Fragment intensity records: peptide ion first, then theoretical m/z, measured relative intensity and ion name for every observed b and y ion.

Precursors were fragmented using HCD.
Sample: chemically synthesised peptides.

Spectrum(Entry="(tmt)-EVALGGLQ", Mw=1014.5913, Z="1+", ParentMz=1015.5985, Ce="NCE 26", peak_mz=[147.08, 260.16, 359.21, 374.20, 458.28, 487.29, 529.32, 558.32, 642.40, 657.39, 699.42, 756.45, 869.53], relInt=[2, 1, 19, 2, 40, 3, 70, 4, 89, 5, 40, 55, 100], ion=["y(1)", "y(2)", "b(1)", "y(4)", "b(2)", "y(5)", "b(3)", "y(6)", "b(4)", "y(7)", "b(5)", "b(6)", "b(7)"])

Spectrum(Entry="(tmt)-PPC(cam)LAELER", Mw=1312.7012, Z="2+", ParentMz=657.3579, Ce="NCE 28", peak_mz=[175.12, 304.16, 327.22, 417.25, 546.29, 584.31, 617.33, 697.39, 730.41, 768.43, 897.47, 987.49, 1010.55, 1139.60], relInt=[100, 2, 5, 43, 3, 8, 5, 16, 4, 13, 40, 27, 10, 31], ion=["y(1)", "y(2)", "b(1)", "y(3)", "y(4)", "b(3)", "y(5)", "b(4)", "y(6)", "b(5)", "b(6)", "y(8)", "b(7)", "b(8)"])

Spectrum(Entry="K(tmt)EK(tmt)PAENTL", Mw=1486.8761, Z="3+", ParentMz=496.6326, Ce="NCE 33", peak_mz=[132.10, 233.15, 422.79, 471.31, 506.83, 571.35, 628.37, 644.33, 678.90], relInt=[9, 11, 100, 2, 30, 61, 64, 4, 19], ion=["y(1)", "y(2)", "b(3)++", "b(4)++", "b(5)++", "b(6)++", "b(7)++", "y(6)", "b(8)++"])

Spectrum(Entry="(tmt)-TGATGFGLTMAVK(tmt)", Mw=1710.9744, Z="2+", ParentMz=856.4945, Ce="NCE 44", peak_mz=[331.22, 376.28, 388.24, 459.28, 475.34, 546.38, 560.32, 617.35, 677.42, 764.41, 778.47, 821.44, 891.55, 934.52, 948.57, 1035.57, 1095.64, 1152.66, 1166.61, 1237.64, 1253.71, 1336.71], relInt=[39, 100, 53, 53, 34, 29, 29, 36, 13, 23, 11, 44, 2, 19, 7, 17, 2, 2, 7, 5, 1, 1], ion=["b(1)", "y(1)", "b(2)", "b(3)", "y(2)", "y(3)", "b(4)", "b(5)", "y(4)", "b(6)", "y(5)", "b(7)", "y(6)", "b(8)", "y(7)", "b(9)", "y(8)", "y(9)", "b(10)", "b(11)", "y(10)", "b(12)"])

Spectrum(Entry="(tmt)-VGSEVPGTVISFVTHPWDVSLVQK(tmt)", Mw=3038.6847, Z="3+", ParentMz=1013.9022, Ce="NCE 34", peak_mz=[329.24, 376.28, 473.29, 504.33, 602.33, 603.40, 650.88, 701.40, 716.49, 719.41, 769.93, 803.52, 819.46, 855.48, 870.48, 902.59, 956.53, 1017.61, 1055.59, 1069.56, 1168.68, 1170.15, 1203.69, 1219.69, 1255.71, 1300.75, 1402.78, 1437.81, 1501.85, 1538.85, 1602.89], relInt=[10, 27, 8, 27, 22, 18, 18, 75, 5, 10, 8, 22, 5, 2, 10, 20, 12, 12, 20, 15, 12, 10, 12, 5, 10, 100, 5, 8, 8, 5, 12], ion=["b(1)", "y(1)", "b(3)", "y(2)", "b(4)", "y(3)", "y(9)++", "b(5)", "y(4)", "y(10)++", "y(11)++", "y(5)", "y(12)++", "b(7)", "b(15)++", "y(6)", "b(8)", "y(7)", "b(9)", "b(18)++", "b(10)", "y(19)++", "y(8)", "y(20)++", "b(11)", "y(9)", "b(12)", "y(10)", "b(13)", "y(11)", "b(14)"])

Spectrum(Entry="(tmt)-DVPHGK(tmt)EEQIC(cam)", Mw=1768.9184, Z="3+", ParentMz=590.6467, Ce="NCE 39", peak_mz=[179.05, 292.13, 339.69, 345.20, 368.20, 444.27, 518.27, 541.32, 546.83, 611.35, 663.84, 675.87, 678.38, 735.40, 739.90, 1035.53, 1092.56], relInt=[41, 8, 22, 50, 12, 100, 4, 22, 8, 9, 1, 17, 6, 2, 10, 3, 3], ion=["y(1)", "y(2)", "b(4)++", "b(1)", "b(5)++", "b(2)", "y(6)++", "b(3)", "b(6)++", "b(7)++", "y(9)++", "b(8)++", "b(4)", "b(5)", "b(9)++", "y(6)", "y(7)"])

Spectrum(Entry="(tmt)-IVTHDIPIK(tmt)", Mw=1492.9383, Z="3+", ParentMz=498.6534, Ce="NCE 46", peak_mz=[293.71, 340.72, 343.25, 376.28, 398.23, 442.32, 489.36, 543.37, 586.41, 680.43, 699.50, 795.46], relInt=[2, 14, 47, 67, 27, 62, 31, 100, 44, 2, 2, 9], ion=["y(3)++", "b(4)++", "b(1)", "y(1)", "b(5)++", "b(2)", "y(2)", "b(3)", "y(3)", "b(4)", "y(4)", "b(5)"])

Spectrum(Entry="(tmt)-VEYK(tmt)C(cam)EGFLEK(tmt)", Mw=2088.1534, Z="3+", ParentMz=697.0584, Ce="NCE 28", peak_mz=[309.70, 329.24, 376.28, 458.28, 489.80, 505.32, 569.82, 618.40, 621.34, 634.34, 662.85, 734.92, 736.39, 765.47, 792.93, 816.45, 822.49, 857.45, 880.97, 951.53, 1111.57], relInt=[1, 41, 50, 35, 22, 19, 22, 26, 7, 100, 27, 11, 27, 7, 16, 24, 26, 20, 31, 4, 4], ion=["y(3)++", "b(1)", "y(1)", "b(2)", "b(4)++", "y(2)", "b(5)++", "y(3)", "b(3)", "b(6)++", "b(7)++", "y(8)++", "b(8)++", "y(4)", "b(9)++", "y(9)++", "y(5)", "b(10)++", "y(10)++", "y(6)", "y(7)"])

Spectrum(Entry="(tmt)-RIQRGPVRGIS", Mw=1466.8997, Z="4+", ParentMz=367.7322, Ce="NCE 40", peak_mz=[106.05, 193.64, 250.18, 261.84, 280.85, 313.20, 314.21, 346.22, 386.27, 398.26, 417.26, 421.25, 432.26, 469.30, 485.28, 499.36, 518.83, 531.32, 541.83, 627.41, 628.38, 685.40], relInt=[100, 56, 15, 31, 18, 31, 44, 56, 18, 90, 54, 21, 33, 18, 23, 18, 77, 26, 18, 15, 26, 41], ion=["y(1)", "b(1)++", "b(2)++", "b(4)+++", "b(5)+++", "b(6)+++", "b(3)++", "b(7)+++", "b(1)", "b(8)+++", "b(9)+++", "y(8)++", "y(4)", "b(6)++", "y(9)++", "b(2)", "b(7)++", "y(5)", "y(10)++", "b(3)", "y(6)", "y(7)"])

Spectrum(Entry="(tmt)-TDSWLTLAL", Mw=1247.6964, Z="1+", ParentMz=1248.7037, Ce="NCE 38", peak_mz=[331.22, 446.24, 533.28, 719.36, 832.44, 933.49, 1046.57, 1117.61], relInt=[15, 100, 85, 78, 59, 36, 9, 4], ion=["b(1)", "b(2)", "b(3)", "b(4)", "b(5)", "b(6)", "b(7)", "b(8)"])

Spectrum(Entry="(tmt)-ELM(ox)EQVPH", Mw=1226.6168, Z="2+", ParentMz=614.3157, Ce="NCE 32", peak_mz=[156.08, 253.13, 352.20, 359.21, 472.30, 619.33, 748.37, 876.43, 975.50], relInt=[21, 100, 3, 3, 4, 7, 6, 32, 45], ion=["y(1)", "y(2)", "y(3)", "b(1)", "b(2)", "b(3)", "b(4)", "b(5)", "b(6)"])

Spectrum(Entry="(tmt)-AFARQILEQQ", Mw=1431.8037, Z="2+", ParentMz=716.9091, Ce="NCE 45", peak_mz=[147.08, 275.14, 301.21, 402.24, 448.28, 458.78, 515.32, 519.31, 579.85, 675.41, 803.47, 914.51, 916.56, 985.54, 1029.64, 1132.61, 1158.68], relInt=[72, 7, 94, 33, 100, 20, 15, 88, 16, 62, 7, 5, 5, 4, 2, 7, 6], ion=["y(1)", "y(2)", "b(1)", "b(5)++", "b(2)", "b(6)++", "b(7)++", "b(3)", "b(8)++", "b(4)", "b(5)", "y(7)", "b(6)", "y(8)", "b(7)", "y(9)", "b(8)"])